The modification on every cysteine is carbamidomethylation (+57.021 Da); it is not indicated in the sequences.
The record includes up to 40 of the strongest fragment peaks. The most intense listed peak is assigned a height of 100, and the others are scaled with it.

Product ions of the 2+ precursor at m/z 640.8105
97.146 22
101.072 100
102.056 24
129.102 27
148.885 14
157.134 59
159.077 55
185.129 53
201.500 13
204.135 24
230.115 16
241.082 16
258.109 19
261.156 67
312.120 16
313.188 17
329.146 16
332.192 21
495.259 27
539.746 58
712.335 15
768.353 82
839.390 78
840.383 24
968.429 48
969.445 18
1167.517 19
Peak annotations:
ion	m/z
y2 +GK	204.135
y3 +G	261.156
y4 +A	332.192
y5 +Y	495.259
y8 +GTD	768.353
y9 +A	839.390
y10 +E	968.429
y12 +AQ	1167.517
b2 +LA	185.129
b3 +Q	313.188
y1-H2O	129.102
y11-H2O++	539.746
a2	157.134
internal GT	159.077
internal AGT	230.115
internal QE	258.109
internal AQE	329.146
Imm-Q	101.072
Imm-E	102.056
Best hit: LAQEAGTDYAGGK
P(correct): 99%
Mods: none | Mass error: +1.6 ppm | Intensity explained: 85% | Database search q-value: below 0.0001 | Source protein: Short-chain dehydrogenase/reductase SDR (Pden_4577, A1BAU6) | Protein positions: 196-208 | Neutral mass: 1279.606 Da | Order taken from the database: G6-D8, G12-K13

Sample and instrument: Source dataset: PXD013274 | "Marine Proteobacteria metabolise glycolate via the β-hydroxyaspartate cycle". Sample organism: Paracoccus denitrificans PD1222. Sample details: strain: PD1222; material: cells; time: mid-exponential phase; extract: SDS lysate, tryptic peptides (SP3). The proteins underwent trypsin digestion. Mass spectrometer used: Q Exactive.